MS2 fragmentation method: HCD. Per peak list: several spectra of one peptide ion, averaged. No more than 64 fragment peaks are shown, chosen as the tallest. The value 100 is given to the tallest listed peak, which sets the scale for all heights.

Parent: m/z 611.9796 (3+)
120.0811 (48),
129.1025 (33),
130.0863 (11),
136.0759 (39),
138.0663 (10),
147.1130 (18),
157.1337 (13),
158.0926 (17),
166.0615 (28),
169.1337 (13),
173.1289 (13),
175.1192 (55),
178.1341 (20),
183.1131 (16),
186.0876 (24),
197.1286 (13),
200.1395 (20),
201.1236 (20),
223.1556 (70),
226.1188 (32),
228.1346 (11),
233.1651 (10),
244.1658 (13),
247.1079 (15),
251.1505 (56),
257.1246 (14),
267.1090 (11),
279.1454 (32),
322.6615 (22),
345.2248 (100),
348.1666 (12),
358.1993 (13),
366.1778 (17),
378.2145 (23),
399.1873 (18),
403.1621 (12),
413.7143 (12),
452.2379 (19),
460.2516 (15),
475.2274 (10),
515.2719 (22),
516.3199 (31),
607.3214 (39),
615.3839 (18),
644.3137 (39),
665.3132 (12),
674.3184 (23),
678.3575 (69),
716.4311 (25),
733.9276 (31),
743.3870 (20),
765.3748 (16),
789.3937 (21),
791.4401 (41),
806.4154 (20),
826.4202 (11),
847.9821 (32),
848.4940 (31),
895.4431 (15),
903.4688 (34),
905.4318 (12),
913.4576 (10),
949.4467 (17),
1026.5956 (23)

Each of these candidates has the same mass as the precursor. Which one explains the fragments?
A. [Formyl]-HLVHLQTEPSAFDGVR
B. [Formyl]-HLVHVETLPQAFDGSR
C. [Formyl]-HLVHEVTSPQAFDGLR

Option: C; peptide: [Formyl]-HLVHEVTSPQAFDGLR.

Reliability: very high, 99%
Peak labels:
Imm-F: 120.0811
a1: 138.0663
y1-NH3: 158.0926
b1: 166.0615
internal-VT-CO: 173.1289
y1: 175.1192
internal-VT-H2O: 183.1131
internal-VT: 201.1236
internal-PQ: 226.1188
a2: 251.1505
internal-HE: 267.1090
b2: 279.1454
b5++: 322.6615
y3: 345.2248
internal-VHE-H2O: 348.1666
internal-VHE: 366.1778
b3: 378.2145
b7-H2O++: 413.7143
y8++: 452.2379
y4: 460.2516
b4: 515.2719
y5: 607.3214
b5: 644.3137
y6: 678.3575
b6: 743.3870
y7-NH3: 789.3937
y7: 806.4154
b7-H2O: 826.4202
y8: 903.4688
b8-H2O: 913.4576